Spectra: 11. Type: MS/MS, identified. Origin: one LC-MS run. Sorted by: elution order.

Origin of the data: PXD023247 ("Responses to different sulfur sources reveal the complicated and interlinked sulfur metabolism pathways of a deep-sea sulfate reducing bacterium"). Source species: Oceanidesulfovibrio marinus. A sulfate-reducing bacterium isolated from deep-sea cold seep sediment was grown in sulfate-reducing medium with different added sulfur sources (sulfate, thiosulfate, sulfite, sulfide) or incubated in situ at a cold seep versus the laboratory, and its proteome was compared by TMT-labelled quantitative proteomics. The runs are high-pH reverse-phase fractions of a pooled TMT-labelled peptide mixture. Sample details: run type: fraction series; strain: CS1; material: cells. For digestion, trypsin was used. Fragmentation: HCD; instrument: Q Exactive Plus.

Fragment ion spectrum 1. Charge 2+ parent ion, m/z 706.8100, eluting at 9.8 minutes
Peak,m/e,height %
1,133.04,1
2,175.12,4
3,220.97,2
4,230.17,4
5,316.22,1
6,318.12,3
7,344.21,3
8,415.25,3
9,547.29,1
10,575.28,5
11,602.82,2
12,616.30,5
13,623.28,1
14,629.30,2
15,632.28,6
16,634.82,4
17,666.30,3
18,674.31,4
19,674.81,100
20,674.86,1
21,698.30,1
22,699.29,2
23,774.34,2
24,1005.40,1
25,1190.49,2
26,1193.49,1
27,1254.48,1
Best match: [+229.1629]-NAC[+57.0215]PM[+15.9949]C[+57.0215]VC[+57.0215]R (highly likely, 90%)
Identified fragments:
  674.81 prec-CH4SO^2
  575.28 b3
  230.17 tag ion
  175.12 y1
  344.21 b1
  415.25 b2
  318.12 y2-NH3
  774.34 y6-CH4SO
  698.30 prec-NH3^2
  316.22 a1
  1005.40 y8-CH4SO
  133.04 Imm-C(cam)
  547.29 a3

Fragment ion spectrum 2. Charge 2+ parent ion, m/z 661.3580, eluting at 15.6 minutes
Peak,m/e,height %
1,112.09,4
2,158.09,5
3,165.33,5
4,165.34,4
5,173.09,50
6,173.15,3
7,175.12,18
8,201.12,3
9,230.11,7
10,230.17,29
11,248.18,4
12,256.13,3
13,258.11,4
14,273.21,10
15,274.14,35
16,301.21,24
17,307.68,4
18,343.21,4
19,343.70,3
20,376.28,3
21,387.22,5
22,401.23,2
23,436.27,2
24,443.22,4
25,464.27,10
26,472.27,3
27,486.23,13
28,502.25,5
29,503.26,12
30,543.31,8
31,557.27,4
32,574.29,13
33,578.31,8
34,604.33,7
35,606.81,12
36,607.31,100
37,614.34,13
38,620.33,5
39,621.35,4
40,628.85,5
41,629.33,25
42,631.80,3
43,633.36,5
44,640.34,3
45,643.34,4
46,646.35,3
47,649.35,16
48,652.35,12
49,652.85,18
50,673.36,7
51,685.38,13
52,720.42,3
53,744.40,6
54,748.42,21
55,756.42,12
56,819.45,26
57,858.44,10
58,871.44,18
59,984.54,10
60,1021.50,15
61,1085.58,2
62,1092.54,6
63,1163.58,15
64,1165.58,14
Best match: [+229.1629]-AYNAVAPSSGR (almost certain, 99%)
Identified fragments:
  230.17 tag ion
  819.45 b6
  301.21 b1
  748.42 b5
  652.85 prec-NH3^2
  175.12 y1
  649.35 b4
  1021.50 y10
  574.29 y6
  486.23 y5-NH3
  503.26 y5
  652.35 prec-H2O^2
  273.21 a1
  464.27 b2
  858.44 y9
  578.31 b3
  673.36 y7
  744.40 y8
  502.25 y10-H2O^2
  158.09 y1-NH3
  557.27 y6-NH3
  112.09 Imm-R-NH3
  621.35 a4
  720.42 a5
  256.13 internal APS
  436.27 a2

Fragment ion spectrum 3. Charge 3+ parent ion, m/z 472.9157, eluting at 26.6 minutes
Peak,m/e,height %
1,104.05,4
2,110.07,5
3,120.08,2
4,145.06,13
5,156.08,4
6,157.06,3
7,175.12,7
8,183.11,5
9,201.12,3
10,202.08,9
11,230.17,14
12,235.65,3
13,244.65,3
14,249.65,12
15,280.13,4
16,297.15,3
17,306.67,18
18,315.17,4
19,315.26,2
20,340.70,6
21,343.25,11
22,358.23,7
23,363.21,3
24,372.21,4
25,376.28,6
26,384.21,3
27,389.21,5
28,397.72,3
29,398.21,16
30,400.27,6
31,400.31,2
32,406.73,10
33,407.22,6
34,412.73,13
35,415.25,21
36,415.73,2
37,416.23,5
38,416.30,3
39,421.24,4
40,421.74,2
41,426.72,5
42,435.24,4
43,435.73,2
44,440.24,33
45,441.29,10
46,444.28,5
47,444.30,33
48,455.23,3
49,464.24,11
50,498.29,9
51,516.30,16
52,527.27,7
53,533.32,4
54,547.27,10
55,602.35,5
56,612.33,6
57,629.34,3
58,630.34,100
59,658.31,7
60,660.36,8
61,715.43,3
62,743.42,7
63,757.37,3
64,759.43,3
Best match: [+229.1629]-ADMIVMGTHGR (highly likely, 90%)
Identified fragments:
  230.17 tag ion
  547.27 b3
  660.36 b4
  658.31 y6
  527.27 y5
  175.12 y1
  110.07 Imm-H
  426.72 y8-H2O^2
  416.23 b2
  104.05 Imm-M
  759.43 b5
  757.37 y7
  435.73 y8^2

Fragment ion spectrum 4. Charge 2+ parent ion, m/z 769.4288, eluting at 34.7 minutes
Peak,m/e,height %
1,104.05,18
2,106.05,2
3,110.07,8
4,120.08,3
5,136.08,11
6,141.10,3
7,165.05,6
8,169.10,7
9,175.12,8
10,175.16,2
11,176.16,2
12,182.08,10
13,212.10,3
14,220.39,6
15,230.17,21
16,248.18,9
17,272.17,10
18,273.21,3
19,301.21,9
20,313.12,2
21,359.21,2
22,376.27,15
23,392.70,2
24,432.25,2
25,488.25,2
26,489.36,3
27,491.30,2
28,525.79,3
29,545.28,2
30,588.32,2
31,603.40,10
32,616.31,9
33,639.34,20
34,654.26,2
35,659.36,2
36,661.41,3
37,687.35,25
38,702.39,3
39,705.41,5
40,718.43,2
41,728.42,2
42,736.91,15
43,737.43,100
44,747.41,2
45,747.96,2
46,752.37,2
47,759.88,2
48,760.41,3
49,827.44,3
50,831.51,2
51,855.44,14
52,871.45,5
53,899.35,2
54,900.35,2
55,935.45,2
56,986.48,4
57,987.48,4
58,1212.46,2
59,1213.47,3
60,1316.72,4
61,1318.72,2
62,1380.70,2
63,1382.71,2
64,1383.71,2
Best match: [+229.1629]-AMGAM[+15.9949]LDNLK[+229.1629] (highly likely, 95%)
Identified fragments:
  737.43 prec-CH4SO^2
  230.17 tag ion
  104.05 Imm-M
  376.27 y1
  603.40 y3
  301.21 b1
  871.45 b7-CH4SO
  273.21 a1
  489.36 y2
  432.25 b2
  718.43 y4
  935.45 b7
  831.51 y5

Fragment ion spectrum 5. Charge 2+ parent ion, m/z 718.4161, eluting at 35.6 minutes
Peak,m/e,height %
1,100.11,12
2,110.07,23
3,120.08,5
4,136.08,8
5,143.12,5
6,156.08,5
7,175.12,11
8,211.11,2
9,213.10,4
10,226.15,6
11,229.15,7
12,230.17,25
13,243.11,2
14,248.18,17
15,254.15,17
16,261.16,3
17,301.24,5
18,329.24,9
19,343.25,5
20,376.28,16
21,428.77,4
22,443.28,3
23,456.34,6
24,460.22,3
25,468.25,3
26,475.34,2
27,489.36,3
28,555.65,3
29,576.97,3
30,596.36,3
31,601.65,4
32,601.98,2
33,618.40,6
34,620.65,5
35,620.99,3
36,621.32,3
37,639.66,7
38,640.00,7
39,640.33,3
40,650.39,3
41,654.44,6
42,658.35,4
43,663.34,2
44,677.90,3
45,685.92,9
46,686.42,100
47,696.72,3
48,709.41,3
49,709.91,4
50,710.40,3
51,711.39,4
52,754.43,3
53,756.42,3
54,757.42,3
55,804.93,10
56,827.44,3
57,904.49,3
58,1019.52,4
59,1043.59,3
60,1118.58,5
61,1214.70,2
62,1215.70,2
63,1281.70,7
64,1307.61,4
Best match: [+229.1629]-VNLM[+15.9949]DELK[+229.1629] (highly likely, 90%)
Identified fragments:
  686.42 prec-CH4SO^2
  230.17 tag ion
  376.28 y1
  329.24 b1
  618.40 y3
  301.24 a1
  709.91 prec-H2O^2 M+1
  443.28 b2
  489.36 y2
  754.43 b5-CH4SO
  1043.59 y7-CH4SO
  709.41 prec-H2O^2

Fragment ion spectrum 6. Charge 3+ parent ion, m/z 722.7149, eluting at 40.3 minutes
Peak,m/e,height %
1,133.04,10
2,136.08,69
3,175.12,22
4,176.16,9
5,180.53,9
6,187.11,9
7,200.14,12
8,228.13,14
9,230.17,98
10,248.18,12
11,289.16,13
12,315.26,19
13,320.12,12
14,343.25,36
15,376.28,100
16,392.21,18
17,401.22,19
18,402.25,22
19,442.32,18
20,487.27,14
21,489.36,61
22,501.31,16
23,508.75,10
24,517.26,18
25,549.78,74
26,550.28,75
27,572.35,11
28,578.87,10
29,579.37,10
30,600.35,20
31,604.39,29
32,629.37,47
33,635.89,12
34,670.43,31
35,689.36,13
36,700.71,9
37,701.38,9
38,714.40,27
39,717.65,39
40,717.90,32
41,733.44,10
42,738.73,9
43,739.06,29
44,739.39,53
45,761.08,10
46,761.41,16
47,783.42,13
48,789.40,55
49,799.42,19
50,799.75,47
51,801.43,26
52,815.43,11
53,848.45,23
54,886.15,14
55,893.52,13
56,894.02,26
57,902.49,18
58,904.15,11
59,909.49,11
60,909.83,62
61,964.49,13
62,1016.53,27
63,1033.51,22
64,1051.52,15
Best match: [+229.1629]-EQLNSYSVNLC[+57.0215]GAVLNR (almost certain, 99%)
Identified fragments:
  230.17 tag ion
  550.28 y10-NH3^2 M+1
  549.78 y10-NH3^2
  136.08 Imm-Y
  789.40 y7
  629.37 y6
  1016.53 y9
  714.40 b4
  801.43 b5
  402.25 y3
  175.12 y1
  1033.51 b7-H2O
  600.35 b3
  902.49 y8
  501.31 y4
  1051.52 b7
  228.13 internal GAV
  487.27 b2
  783.42 b5-H2O
  964.49 b6
  289.16 y2
  572.35 y5
  133.04 Imm-C(cam)

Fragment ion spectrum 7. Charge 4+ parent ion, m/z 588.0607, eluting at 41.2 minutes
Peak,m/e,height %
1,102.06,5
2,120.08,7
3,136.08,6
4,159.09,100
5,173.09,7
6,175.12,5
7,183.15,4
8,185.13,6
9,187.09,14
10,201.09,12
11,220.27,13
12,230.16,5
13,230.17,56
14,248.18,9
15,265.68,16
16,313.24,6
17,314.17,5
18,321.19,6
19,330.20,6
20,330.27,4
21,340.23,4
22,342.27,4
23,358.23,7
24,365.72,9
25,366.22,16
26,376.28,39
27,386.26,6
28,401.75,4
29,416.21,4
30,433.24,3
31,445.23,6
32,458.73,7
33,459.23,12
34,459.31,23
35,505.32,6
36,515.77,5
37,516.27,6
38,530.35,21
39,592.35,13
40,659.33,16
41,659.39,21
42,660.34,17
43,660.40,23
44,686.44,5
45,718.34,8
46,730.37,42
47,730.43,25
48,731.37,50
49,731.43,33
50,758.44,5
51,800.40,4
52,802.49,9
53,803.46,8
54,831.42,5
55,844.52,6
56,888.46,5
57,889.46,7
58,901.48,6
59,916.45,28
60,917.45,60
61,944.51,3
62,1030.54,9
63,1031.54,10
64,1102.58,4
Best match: [+229.1629]-EAC[+57.0215]QLLISGC[+57.0215]GEPLSEK[+229.1629] (highly likely, 90%)
Identified fragments:
  230.17 tag ion
  376.28 y1
  592.35 y3
  802.49 y5
  718.34 b4
  505.32 y2
  102.06 Imm-E
  831.42 b5
  401.75 y5^2
  944.51 b6

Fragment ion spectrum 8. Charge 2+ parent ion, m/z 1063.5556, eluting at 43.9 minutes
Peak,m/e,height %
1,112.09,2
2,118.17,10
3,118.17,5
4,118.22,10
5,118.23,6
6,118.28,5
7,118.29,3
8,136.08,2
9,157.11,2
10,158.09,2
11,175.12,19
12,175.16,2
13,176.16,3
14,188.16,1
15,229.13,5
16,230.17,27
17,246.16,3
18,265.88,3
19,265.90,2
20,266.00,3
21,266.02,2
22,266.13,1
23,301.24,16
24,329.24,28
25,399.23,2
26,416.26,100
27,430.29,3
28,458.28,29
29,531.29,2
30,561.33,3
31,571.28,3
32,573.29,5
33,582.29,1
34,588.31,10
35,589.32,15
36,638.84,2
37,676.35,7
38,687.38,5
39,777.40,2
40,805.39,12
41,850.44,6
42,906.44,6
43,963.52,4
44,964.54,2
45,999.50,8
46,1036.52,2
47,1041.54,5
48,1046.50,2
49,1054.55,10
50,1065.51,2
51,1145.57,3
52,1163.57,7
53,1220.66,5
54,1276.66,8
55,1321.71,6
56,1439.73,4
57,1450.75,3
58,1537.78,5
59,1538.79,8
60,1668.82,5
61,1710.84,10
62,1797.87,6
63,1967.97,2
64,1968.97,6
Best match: [+229.1629]-VEMSETGTVLYVGDGIAR (almost certain, 99%)
Identified fragments:
  416.26 y4
  458.28 b2
  329.24 b1
  230.17 tag ion
  175.12 y1
  301.24 a1
  589.32 b3
  805.39 b5
  1054.55 prec-H2O^2
  1710.84 b14
  588.31 y6
  1276.66 b10
  1538.79 b12
  676.35 b4
  1163.57 b9
  1321.71 y13
  1797.87 y17
  850.44 y8
  906.44 b6
  687.38 y7
  1537.78 y15
  1220.66 y12
  229.13 y2-NH3
  1668.82 y16
  963.52 y9
  1439.73 b11
  430.29 a2
  1145.57 b9-H2O
  561.33 a3
  246.16 y2
  571.28 y6-NH3
  1450.75 y14
  136.08 Imm-Y
  777.40 a5
  1046.50 b8-H2O
  158.09 y1-NH3
  399.23 y4-NH3
  157.11 y1-H2O
  531.29 y5
  112.09 Imm-R-NH3

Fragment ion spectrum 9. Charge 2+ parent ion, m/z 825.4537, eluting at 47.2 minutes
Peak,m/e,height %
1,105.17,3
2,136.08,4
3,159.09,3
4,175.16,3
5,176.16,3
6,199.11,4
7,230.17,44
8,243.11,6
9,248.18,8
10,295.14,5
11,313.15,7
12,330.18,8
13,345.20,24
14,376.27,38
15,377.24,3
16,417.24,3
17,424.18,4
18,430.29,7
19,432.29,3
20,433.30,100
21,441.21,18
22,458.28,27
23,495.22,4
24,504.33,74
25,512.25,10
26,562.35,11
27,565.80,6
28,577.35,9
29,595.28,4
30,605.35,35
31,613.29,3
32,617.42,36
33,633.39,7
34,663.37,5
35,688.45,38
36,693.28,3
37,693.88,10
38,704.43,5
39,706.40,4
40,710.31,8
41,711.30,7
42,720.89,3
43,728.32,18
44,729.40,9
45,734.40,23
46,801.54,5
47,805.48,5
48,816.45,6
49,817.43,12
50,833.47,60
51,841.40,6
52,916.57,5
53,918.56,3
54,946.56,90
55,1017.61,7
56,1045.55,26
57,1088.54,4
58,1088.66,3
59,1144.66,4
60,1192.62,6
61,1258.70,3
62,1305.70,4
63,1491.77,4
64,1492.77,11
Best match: [+229.1629]-DLFPDEAAWK[+229.1629] (almost certain, 99%)
Identified fragments:
  833.47 y5
  230.17 tag ion
  376.27 y1
  605.35 b3
  458.28 b2
  1045.55 y7
  345.20 b1
  817.43 b5
  562.35 y2
  577.35 a3
  430.29 a2
  633.39 y3
  816.45 prec-H2O^2
  1192.62 y8
  704.43 y4
  1305.70 y9
  1088.54 b8
  417.24 y5^2
  159.09 Imm-W
Probable co-eluting peptide: [+229.1629]-FTQGAVLPTNQATDIAIAGK[+229.1629], 3+, precursor 825.48. Ions: y2 433.30, y3 504.33, y4 617.42, b4 663.37, y5 688.45, b5 734.40, y6 801.54, y7 916.57, b7 946.56, y8 1017.61, b9 1144.66, b10 1258.70

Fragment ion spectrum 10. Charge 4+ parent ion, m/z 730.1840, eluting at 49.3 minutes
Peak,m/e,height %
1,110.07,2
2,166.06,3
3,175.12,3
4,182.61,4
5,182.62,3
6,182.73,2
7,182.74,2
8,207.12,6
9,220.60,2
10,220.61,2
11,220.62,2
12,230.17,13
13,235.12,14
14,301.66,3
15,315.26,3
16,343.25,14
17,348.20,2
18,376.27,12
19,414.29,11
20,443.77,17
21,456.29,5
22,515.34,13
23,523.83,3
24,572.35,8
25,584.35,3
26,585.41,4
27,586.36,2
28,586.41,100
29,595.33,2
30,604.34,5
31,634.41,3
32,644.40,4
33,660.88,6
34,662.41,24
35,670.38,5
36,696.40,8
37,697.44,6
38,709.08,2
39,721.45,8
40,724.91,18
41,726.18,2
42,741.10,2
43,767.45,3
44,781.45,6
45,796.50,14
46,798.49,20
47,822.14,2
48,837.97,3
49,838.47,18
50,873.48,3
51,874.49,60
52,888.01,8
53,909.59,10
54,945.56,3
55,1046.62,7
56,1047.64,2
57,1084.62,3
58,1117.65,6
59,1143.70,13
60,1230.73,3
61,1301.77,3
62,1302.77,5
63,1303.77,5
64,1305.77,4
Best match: [+229.1629]-SK[+229.1629]PDGYTIAGINVPHIVLQPLAR (almost certain, 99%)
Identified fragments:
  838.47 b12^2
  724.91 b10^2
  443.77 b4^2
  796.50 y7
  230.17 tag ion
  1143.70 y10
  909.59 y8
  696.40 b9^2
  888.01 b13^2
  572.35 y10^2
  697.44 y6
  781.45 b11^2
  660.88 b8^2
  670.38 b15^3
  456.29 y4
  604.34 b7^2
  584.35 y5
  175.12 y1
  523.83 y9^2
  741.10 b17^3
  348.20 internal PHI
  595.33 b7-H2O^2
  110.07 Imm-H
Probable co-eluting peptide: [+229.1629]-LATFPDPLK[+229.1629], 2+, precursor 730.45. Ions: y1 376.27, b2 414.29, b3 515.34, y3 586.41, b4 662.41, y5 798.49, b6 874.49, y6 945.56, b8 1084.62, y8 1117.65

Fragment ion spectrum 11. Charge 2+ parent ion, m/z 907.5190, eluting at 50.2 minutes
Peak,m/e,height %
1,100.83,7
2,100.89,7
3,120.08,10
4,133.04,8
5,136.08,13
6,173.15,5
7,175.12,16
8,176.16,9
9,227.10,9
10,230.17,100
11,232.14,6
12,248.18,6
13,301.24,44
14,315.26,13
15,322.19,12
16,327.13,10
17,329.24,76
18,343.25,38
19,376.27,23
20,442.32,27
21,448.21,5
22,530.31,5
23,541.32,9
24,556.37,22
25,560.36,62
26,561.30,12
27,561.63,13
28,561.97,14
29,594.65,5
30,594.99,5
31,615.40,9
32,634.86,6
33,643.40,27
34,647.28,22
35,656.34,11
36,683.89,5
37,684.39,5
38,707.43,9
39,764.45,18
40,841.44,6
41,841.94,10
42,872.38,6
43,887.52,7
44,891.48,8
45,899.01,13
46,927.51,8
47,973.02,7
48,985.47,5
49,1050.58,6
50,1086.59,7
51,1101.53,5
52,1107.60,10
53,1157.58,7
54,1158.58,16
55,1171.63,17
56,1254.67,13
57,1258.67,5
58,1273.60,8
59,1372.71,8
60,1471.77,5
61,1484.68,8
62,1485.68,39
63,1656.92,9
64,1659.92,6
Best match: [+229.1629]-LVNSPFYGFPSK[+229.1629] (almost certain, 99%)
Identified fragments:
  230.17 tag ion
  560.36 y3
  343.25 b1
  643.40 b4
  442.32 b2
  376.27 y1
  556.37 b3
  764.45 y5
  1171.63 y8
  1254.67 b9
  315.26 a1
  136.08 Imm-Y
  1107.60 b8
  120.08 Imm-F
  707.43 y4
  615.40 a4
  927.51 y6
  1372.71 y10
  887.52 b6
  1050.58 b7
  1471.77 y11
  1258.67 y9
Probable co-eluting peptide: [+229.1629]-VPDDGFFVAANEFR, 2+, precursor 906.96. Ions: y1 175.12, y2 322.19, b3 541.32, b4 656.34, y10 1157.58, y13 1484.68